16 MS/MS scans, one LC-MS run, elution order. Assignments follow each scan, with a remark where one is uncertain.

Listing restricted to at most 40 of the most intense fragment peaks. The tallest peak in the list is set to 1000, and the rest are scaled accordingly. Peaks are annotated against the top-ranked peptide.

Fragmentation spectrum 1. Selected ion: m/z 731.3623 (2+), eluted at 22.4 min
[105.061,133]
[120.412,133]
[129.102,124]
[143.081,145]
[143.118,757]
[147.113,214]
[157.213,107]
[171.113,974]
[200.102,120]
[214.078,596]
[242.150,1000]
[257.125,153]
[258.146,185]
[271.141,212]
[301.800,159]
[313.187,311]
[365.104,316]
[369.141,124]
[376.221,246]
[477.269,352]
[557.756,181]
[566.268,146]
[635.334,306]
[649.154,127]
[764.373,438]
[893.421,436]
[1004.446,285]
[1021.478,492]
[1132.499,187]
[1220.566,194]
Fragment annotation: 129.102 [y(1)-H2O] | 143.081 [int(AA)] | 143.118 [a(2)] | 147.113 [y(1)] | 171.113 [b(2)] | 200.102 [int(AQ)] | 242.150 [b(3)] | 257.125 [int(QQ)] | 258.146 [y(2)-NH3] | 271.141 [int(AAQ)] | 313.187 [b(4)] | 376.221 [y(3)] | 477.269 [y(4)] | 566.268 [y(10)-H2O(2+)] | 635.334 [y(6)] | 764.373 [y(7)] | 893.421 [y(8)] | 1004.446 [y(9)-NH3] | 1021.478 [y(9)] | 1132.499 [y(10)-NH3] | 1220.566 [y(11)]
Peptide candidates:
1) AVAAQQQ[+0.9840]ESATTQK - 99%
Intensity explained: 79%
Cleavages seen: 10 of 13
Taxon: Mus musculus

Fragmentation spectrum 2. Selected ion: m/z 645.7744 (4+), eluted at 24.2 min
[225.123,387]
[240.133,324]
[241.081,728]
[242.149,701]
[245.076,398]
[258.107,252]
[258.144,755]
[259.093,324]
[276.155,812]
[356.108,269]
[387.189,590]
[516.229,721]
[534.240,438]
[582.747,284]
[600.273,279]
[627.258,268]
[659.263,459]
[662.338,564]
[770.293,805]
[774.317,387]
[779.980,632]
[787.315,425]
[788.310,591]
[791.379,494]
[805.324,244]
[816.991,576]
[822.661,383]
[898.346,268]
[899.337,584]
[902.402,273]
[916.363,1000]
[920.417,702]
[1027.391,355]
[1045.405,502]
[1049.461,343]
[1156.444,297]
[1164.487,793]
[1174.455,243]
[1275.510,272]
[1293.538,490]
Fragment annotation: 225.123 [b(2)-NH3] | 241.081 [int(EE-H2O)] | 242.149 [b(2)] | 245.076 [int(ED)] | 258.107 [int(QE)] | 258.144 [y(2)-H2O] | 259.093 [int(EE)] | 276.155 [y(2)] | 387.189 [y(3)-H2O] | 516.229 [y(4)-H2O] | 534.240 [y(4)] | 582.747 [y(9)(2+)] | 662.338 [y(5)] | 779.980 [y(18)(3+)] | 791.379 [y(6)] | 822.661 [y(19)(3+)] | 902.402 [y(7)-H2O] | 920.417 [y(7)] | 1049.461 [y(8)] | 1164.487 [y(9)] | 1275.510 [y(10)-H2O] | 1293.538 [y(10)]
Peptide candidates:
1) IQEEREDEQEEDEEEKEEEK at M+1 - 98%
Intensity explained: 59%
Cleavages seen: 10 of 19
Taxon: Mus musculus

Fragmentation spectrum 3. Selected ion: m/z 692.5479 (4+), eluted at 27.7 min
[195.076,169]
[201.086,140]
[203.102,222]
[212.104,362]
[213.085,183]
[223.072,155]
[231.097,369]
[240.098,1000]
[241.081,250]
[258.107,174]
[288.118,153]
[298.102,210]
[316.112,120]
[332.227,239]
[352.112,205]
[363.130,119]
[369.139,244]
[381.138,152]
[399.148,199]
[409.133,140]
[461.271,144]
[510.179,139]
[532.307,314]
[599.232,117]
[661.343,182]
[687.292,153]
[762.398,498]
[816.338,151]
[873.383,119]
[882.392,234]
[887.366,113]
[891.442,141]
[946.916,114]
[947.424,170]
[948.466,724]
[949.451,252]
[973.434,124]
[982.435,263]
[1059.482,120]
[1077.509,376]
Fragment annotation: 201.086 [int(EA)] | 203.102 [int(ET-CO)] | 213.085 [int(ET-H2O)] | 231.097 [int(ET)] | 240.098 [b(2)-H2O] | 241.081 [b(2)-NH3] | 258.107 [b(2)] | 288.118 [int(GET)] | 298.102 [int(EGE-H2O)] | 316.112 [int(EGE)] | 332.227 [y(3)] | 369.139 [b(3)-H2O] | 461.271 [y(4)] | 532.307 [y(5)] | 661.343 [y(6)] | 762.398 [y(7)] | 873.383 [y(16)-H2O(2+)] | 882.392 [y(16)(2+)] | 891.442 [y(8)] | 946.916 [y(17)(2+)] | 947.424 [y(17)(2+) iso1] | 948.466 [y(9)] | 973.434 [y(18)-H2O(2+)] | 982.435 [y(18)(2+)] | 1059.482 [y(10)-H2O] | 1077.509 [y(10)]
Peptide candidates:
1) EQEGETEAEGKEDEQEGETEAEGKK at M+1 - 99%
Intensity explained: 74%
Cleavages seen: 12 of 24
Taxon: Mus musculus

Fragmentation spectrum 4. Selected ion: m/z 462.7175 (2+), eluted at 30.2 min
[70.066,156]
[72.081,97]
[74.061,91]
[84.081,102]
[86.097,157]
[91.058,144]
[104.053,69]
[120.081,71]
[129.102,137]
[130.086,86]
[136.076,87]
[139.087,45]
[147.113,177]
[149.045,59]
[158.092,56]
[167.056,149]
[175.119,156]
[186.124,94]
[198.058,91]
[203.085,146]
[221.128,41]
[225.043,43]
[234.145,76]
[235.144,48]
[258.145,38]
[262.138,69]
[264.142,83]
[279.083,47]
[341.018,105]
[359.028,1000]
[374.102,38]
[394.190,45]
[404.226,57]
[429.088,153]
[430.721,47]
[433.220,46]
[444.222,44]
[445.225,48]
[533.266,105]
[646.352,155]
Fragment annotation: 74.061 [immonium T] | 86.097 [immonium L/I] | 104.053 [immonium M] | 158.092 [y(1)-NH3] | 175.119 [y(1)] | 279.083 [b(2)] | 404.226 [y(3)] | 430.721 [parent-CH4SO(2+)] | 533.266 [y(4)] | 646.352 [y(5)]
Peptide candidates:
1) M[+15.9949]MLEQTR - 50%
2) MM[+15.9949]LEQTR - 45%
Taxon: Mus musculus

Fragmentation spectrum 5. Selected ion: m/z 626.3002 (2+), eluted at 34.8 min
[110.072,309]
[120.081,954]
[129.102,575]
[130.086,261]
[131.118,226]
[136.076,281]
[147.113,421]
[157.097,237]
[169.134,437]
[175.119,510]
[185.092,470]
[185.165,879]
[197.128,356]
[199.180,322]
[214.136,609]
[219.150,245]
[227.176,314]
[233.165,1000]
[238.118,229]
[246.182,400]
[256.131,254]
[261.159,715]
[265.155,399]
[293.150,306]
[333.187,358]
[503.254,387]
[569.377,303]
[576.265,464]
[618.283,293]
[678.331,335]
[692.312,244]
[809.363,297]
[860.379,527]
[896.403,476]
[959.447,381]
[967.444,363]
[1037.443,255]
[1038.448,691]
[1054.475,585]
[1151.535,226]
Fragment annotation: 129.102 [y(1)-H2O] | 130.086 [y(1)-NH3] | 147.113 [y(1)] | 169.134 [a(2)] | 197.128 [b(2)] | 238.118 [int(PSA-H2O)] | 246.182 [y(2)] | 256.131 [int(PSA)] | 576.265 [y(11)(2+)] | 678.331 [y(6)] | 809.363 [y(7)] | 896.403 [y(8)] | 967.444 [y(9)] | 1037.443 [y(10)-NH3] | 1038.448 [y(10)-NH3 iso1] | 1054.475 [y(10)] | 1151.535 [y(11)]
Peptide candidates:
1) VPSASMSSEEVK at M+1 - 99%
Intensity explained: 39%
Cleavages seen: 8 of 11
Taxon: Mus musculus

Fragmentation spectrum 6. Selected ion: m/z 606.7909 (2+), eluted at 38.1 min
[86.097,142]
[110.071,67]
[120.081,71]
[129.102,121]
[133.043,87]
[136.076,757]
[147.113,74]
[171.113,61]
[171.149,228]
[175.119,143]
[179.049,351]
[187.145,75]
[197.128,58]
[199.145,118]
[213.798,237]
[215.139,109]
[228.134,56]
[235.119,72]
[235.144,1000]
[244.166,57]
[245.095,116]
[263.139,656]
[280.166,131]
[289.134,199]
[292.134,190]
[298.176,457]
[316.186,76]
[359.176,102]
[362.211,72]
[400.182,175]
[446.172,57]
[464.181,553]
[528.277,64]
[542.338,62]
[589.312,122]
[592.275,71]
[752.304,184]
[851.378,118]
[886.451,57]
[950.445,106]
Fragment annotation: 133.043 [immonium C(cam)] | 136.076 [immonium Y] | 171.149 [int(VV-CO)] | 199.145 [int(VV)] | 235.144 [a(2)] | 245.095 [int(PM[+15.9949])] | 263.139 [b(2)] | 289.134 [int(C[+57.0215]K)] | 359.176 [int(VVC[+57.0215])] | 362.211 [b(3)] | 400.182 [y(4)-CH4SO] | 446.172 [y(4)-H2O] | 464.181 [y(4)] | 528.277 [y(5)-CH4SO] | 592.275 [y(5)] | 752.304 [y(6)] | 851.378 [y(7)] | 886.451 [y(8)-CH4SO] | 950.445 [y(8)]
Peptide candidates:
1) YVVVC[+57.0215]KPM[+15.9949]SN - 95%
Intensity explained: 63%
Cleavages seen: 5 of 9

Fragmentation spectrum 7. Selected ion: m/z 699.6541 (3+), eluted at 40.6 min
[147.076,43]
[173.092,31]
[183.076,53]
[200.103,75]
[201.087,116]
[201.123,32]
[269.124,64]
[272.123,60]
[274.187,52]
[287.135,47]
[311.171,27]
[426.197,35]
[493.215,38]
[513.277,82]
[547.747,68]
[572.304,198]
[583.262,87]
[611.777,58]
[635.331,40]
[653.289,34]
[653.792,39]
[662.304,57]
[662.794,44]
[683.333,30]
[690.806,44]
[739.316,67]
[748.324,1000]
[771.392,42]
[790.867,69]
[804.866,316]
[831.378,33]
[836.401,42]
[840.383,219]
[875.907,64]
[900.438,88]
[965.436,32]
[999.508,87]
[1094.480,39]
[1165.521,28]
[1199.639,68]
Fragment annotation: 147.076 [y(2)] | 173.092 [int(EA-CO)] | 183.076 [int(EA-H2O)] | 200.103 [y(3)-H2O] | 201.087 [int(EA)] | 272.123 [int(AAE)] | 287.135 [int(AGTG)] | 513.277 [b(4)] | 547.747 [b(9)(2+)] | 583.262 [b(10)(2+)] | 611.777 [b(11)(2+)] | 653.289 [b(12)-H2O(2+)] | 653.792 [b(12)-NH3(2+)] | 662.304 [b(12)(2+)] | 690.806 [b(13)(2+)] | 739.316 [b(14)-H2O(2+)] | 748.324 [b(14)(2+)] | 804.866 [b(15)(2+)] | 831.378 [b(16)-H2O(2+)] | 836.401 [b(7)] | 840.383 [b(16)(2+)] | 875.907 [b(17)(2+)] | 965.436 [b(8)] | 1094.480 [b(9)] | 1165.521 [b(10)]
Peptide candidates:
1) RLQN[+0.9840]GEHEEAGTGDLAAEAAG - 90%
2) RLQ[+0.9840]NGEHEEAGTGDLAAEAAG - 5%
Intensity explained: 75%
Cleavages seen: 13 of 20
Taxon: Mus musculus

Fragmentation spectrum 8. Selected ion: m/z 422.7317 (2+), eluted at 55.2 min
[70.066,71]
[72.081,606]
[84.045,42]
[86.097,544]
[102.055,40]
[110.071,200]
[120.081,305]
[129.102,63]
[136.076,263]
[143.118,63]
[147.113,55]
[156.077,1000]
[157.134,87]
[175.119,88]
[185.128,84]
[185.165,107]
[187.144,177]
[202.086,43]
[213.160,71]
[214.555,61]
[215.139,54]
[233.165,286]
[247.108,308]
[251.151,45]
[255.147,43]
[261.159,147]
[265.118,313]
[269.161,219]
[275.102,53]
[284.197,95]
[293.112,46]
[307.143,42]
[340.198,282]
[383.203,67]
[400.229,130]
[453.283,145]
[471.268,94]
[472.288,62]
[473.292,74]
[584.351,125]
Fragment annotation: 72.081 [immonium V] | 84.045 [immonium E-H2O] | 86.097 [immonium L/I] | 102.055 [a(1)] | 110.071 [immonium H] | 136.076 [immonium Y] | 156.077 [y(1)] | 157.134 [int(IA-CO)] | 185.128 [int(IA)] | 185.165 [int(VI-CO)] | 213.160 [int(VI)] | 251.151 [y(2)-H2O] | 265.118 [a(2)] | 269.161 [y(2)] | 275.102 [b(2)-H2O] | 284.197 [int(VIA)] | 293.112 [b(2)] | 340.198 [y(3)] | 453.283 [y(4)]
Peptide candidates:
1) EYVIALH - 98%
Intensity explained: 64%
Cleavages seen: 5 of 6

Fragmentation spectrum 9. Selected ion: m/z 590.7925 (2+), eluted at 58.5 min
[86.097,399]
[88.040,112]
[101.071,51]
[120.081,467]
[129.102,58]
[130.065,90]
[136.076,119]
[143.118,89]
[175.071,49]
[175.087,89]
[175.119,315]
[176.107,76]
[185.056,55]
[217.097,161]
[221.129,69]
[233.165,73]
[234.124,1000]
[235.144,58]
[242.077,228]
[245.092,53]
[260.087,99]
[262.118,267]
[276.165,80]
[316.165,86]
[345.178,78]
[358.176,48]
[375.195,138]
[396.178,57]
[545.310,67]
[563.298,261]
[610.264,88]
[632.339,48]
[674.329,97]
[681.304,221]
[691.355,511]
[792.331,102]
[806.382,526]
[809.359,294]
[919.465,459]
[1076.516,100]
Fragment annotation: 86.097 [immonium L/I] | 88.040 [immonium D] | 101.071 [immonium Q] | 120.081 [immonium F] | 175.119 [y(1)] | 234.124 [a(2)] | 245.092 [b(2)-NH3] | 262.118 [b(2)] | 276.165 [y(2)] | 358.176 [b(3)-NH3] | 563.298 [y(5)] | 674.329 [y(6)-NH3] | 691.355 [y(6)] | 806.382 [y(7)] | 919.465 [y(8)]
Peptide candidates:
1) NFLDQGMVTR - 99%
Intensity explained: 64%
Cleavages seen: 6 of 9
Taxon: Mus musculus

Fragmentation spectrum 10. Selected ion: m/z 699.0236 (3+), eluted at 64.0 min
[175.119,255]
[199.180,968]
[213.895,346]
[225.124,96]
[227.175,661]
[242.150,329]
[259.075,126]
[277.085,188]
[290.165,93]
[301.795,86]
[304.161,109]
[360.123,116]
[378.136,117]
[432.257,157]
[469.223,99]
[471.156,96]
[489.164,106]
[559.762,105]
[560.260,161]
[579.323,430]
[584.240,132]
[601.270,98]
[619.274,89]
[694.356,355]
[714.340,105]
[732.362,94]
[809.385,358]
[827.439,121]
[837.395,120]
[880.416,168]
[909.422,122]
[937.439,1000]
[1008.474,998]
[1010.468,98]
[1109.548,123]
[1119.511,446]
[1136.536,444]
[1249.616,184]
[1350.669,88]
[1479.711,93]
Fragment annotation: 175.119 [y(1)] | 199.180 [a(2)] | 227.175 [b(2)] | 242.150 [int(LQ)] | 259.075 [int(M[+15.9949]E-H2O)] | 277.085 [int(M[+15.9949]E)] | 290.165 [y(4)(2+)] | 304.161 [y(2)] | 360.123 [int(M[+15.9949]ET-H2O)] | 378.136 [int(M[+15.9949]ET)] | 432.257 [y(3)] | 469.223 [y(8)(2+)] | 559.762 [y(10)-H2O(2+)] | 560.260 [y(10)-NH3(2+)] | 579.323 [y(4)] | 694.356 [y(5)] | 809.385 [y(6)] | 827.439 [b(7)-H2O] | 880.416 [y(7)] | 937.439 [y(8)] | 1008.474 [y(9)] | 1119.511 [y(10)-NH3] | 1136.536 [y(10)] | 1249.616 [y(11)] | 1350.669 [y(12)] | 1479.711 [y(13)]
Peptide candidates:
1) LLLQM[+15.9949]ETIQAGADDFKER at M+1 - 99%
Intensity explained: 83%
Cleavages seen: 14 of 17
Taxon: Mus musculus

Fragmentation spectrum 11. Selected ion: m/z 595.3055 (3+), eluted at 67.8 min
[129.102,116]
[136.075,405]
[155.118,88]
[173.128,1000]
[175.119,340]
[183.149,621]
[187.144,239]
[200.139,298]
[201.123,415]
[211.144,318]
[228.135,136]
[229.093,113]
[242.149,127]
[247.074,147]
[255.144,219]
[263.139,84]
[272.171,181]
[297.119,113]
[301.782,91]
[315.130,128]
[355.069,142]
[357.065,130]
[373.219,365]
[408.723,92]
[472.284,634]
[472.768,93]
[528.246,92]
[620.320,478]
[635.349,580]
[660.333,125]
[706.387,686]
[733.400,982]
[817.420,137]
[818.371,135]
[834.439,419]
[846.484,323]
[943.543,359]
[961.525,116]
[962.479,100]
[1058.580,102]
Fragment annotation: 136.075 [immonium Y] | 173.128 [a(2)] | 175.119 [y(1)] | 201.123 [b(2)] | 228.135 [y(4)-NH3(2+)] | 242.149 [int(LQ)] | 255.144 [y(2)-NH3] | 263.139 [int(YV)] | 272.171 [y(2)] | 297.119 [int(EGQ-H2O)] | 315.130 [int(EGQ)] | 373.219 [y(3)] | 408.723 [y(7)-H2O(2+)] | 472.284 [y(4)] | 635.349 [y(5)] | 706.387 [y(6)] | 817.420 [y(7)-NH3] | 818.371 [b(8)-H2O] | 834.439 [y(7)]
Peptide candidates:
1) SIEGQYGTLQAYVTPR at M+1 - 99%
Intensity explained: 55%
Cleavages seen: 8 of 15

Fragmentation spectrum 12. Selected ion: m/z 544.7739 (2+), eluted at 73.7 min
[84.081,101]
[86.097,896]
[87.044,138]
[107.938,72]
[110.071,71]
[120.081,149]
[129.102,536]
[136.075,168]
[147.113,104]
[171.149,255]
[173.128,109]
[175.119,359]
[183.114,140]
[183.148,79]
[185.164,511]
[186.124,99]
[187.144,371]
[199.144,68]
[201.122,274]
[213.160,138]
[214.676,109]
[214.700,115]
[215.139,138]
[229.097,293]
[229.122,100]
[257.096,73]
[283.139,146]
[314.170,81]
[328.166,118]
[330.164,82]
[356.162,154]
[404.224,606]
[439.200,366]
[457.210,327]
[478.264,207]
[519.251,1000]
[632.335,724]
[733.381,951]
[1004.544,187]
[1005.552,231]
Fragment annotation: 86.097 [immonium L/I] | 173.128 [int(VT-CO)] | 175.119 [y(1)] | 183.114 [int(VT-H2O)] | 185.164 [int(LV-CO)] | 187.144 [int(TL-CO)] | 201.122 [int(VT)] | 213.160 [int(LV)] | 215.139 [int(TL)] | 229.097 [a(2)] | 257.096 [b(2)] | 328.166 [a(3)] | 330.164 [int(TLD)] | 356.162 [b(3)] | 404.224 [y(3)] | 439.200 [b(4)-H2O] | 457.210 [b(4)] | 519.251 [y(4)] | 632.335 [y(5)] | 733.381 [y(6)]
Peptide candidates:
1) C[+39.9949]LVTLDTQR - 75%

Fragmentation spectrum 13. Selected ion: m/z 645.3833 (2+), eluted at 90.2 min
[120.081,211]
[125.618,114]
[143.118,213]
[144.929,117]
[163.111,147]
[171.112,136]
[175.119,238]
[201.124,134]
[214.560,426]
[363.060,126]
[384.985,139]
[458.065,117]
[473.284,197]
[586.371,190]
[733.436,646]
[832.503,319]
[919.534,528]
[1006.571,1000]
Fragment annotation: 120.081 [immonium F] | 143.118 [a(2)] | 171.112 [b(2)] | 175.119 [y(1)] | 201.124 [int(IS)] | 473.284 [y(4)] | 586.371 [y(5)] | 733.436 [y(6)] | 832.503 [y(7)] | 919.534 [y(8)] | 1006.571 [y(9)]
Peptide candidates:
1) LGISSVFLQGLR - 99%
Intensity explained: 76%
Cleavages seen: 8 of 11

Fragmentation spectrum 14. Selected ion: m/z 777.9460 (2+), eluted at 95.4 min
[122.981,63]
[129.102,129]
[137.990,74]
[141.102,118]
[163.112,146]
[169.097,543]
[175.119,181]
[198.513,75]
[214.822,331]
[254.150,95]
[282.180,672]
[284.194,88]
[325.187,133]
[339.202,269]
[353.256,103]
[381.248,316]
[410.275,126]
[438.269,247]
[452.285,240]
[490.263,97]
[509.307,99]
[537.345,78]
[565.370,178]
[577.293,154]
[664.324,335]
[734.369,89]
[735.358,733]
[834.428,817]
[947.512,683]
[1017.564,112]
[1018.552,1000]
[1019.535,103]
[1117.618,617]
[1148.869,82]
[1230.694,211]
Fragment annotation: 129.102 [a(2)] | 141.102 [int(PA-CO)] | 169.097 [int(PA)] | 175.119 [y(1)] | 254.150 [b(3)] | 282.180 [int(PAL)] | 284.194 [int(ALV)] | 325.187 [b(4)] | 381.248 [int(VPAL)] | 410.275 [a(5)] | 438.269 [b(5)] | 452.285 [int(PALVA)] | 490.263 [y(4)] | 537.345 [b(6)] | 565.370 [int(PALVAL)] | 577.293 [y(5)] | 664.324 [y(6)] | 735.358 [y(7)] | 834.428 [y(8)] | 947.512 [y(9)] | 1018.552 [y(10)] | 1117.618 [y(11)] | 1230.694 [y(12)]
Peptide candidates:
1) GVPALVALVASSQ[+0.9840]SVR - 95%
Intensity explained: 83%
Cleavages seen: 11 of 15
Taxon: Mus musculus

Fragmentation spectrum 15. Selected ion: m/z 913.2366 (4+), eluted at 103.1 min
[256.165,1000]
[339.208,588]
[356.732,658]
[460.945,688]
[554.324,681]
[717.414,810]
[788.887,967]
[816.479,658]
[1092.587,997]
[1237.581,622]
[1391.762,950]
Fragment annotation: 256.165 [b(3)] | 717.414 [y(7)] | 816.479 [y(8)] | 1092.587 [y(10)] | 1391.762 [y(12)]
Peptide candidates:
1) AALLNYYSSLM[+15.9949]NSMGVVTLLVWLFEVSITAGLR at M+2 - 30%
2) AALLNYYSSLMNSM[+15.9949]GVVTLLVWLFEVSITAGLR at M+2 - 30%

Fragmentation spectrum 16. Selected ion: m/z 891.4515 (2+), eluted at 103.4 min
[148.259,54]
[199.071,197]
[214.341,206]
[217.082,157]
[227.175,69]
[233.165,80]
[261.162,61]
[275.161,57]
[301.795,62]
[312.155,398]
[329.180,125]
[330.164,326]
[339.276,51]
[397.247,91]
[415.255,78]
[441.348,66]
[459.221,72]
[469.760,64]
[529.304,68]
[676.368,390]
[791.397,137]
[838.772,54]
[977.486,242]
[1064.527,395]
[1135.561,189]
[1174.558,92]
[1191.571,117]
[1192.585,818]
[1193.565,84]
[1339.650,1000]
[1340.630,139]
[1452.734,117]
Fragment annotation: 199.071 [b(2)-H2O] | 217.082 [b(2)] | 227.175 [int(II)] | 233.165 [int(IF-CO)] | 261.162 [int(IF)] | 312.155 [b(3)-H2O] | 329.180 [y(3)] | 330.164 [b(3)] | 529.304 [y(5)] | 676.368 [y(6)] | 791.397 [y(7)] | 977.486 [y(9)] | 1064.527 [y(10)] | 1135.561 [y(11)] | 1174.558 [y(12)-H2O] | 1192.585 [y(12)] | 1339.650 [y(13)] | 1340.630 [b(13)] | 1452.734 [y(14)]
Peptide candidates:
1) ESIIFGASSVDFSLSGR[+10.0083] - 99%
Intensity explained: 83%
Cleavages seen: 12 of 16

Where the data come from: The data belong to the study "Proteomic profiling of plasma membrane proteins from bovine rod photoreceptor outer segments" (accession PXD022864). The study's record names Bos taurus and Mus musculus. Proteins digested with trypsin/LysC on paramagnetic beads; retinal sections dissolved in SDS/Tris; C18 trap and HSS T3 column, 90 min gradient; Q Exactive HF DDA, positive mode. The sample was digested using trypsin. Spectra from Q Exactive HF, fragmentation method HCD.